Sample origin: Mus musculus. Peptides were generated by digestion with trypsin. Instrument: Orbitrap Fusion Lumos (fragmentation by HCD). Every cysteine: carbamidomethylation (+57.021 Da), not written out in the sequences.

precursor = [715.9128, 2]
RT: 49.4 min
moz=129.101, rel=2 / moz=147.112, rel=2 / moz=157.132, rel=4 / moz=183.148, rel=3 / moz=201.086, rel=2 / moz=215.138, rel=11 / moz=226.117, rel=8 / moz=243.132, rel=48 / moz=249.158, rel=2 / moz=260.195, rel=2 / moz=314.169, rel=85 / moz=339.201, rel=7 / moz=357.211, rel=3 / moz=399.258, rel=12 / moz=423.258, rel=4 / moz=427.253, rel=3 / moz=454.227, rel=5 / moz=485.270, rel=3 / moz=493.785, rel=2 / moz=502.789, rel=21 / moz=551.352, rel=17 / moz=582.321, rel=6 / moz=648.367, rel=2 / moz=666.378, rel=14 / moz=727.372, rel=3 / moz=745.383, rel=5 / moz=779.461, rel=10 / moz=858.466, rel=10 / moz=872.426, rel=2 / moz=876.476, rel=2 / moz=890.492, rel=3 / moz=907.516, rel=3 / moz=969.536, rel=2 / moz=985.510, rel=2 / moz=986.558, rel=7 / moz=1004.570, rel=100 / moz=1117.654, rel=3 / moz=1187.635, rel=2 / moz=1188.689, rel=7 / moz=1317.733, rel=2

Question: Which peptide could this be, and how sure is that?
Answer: IEAIPQIDKYLK
Conf.: 99%

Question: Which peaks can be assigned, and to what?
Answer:
mz,ion
147.112,y1+
260.195,y2+
423.258,y3+
551.352,y4+
666.378,y5+
779.461,y6+
907.516,y7+
1004.570,y8+
502.789,y8++
1117.654,y9+
1188.689,y10+
1317.733,y11+
243.132,b2+
314.169,b3+
427.253,b4+
129.101,y1-H2O+
648.367,y5-H2O+
890.492,y7-NH3+
986.558,y8-H2O+
493.785,y8-H2O++
215.138,a2+
399.258,a4+
201.086,int. EA
226.117,int. PQ
339.201,int. IPQ
357.211,int. IDK
454.227,int. PQID
485.270,int. QIDK
582.321,int. PQIDK
745.383,int. PQIDKY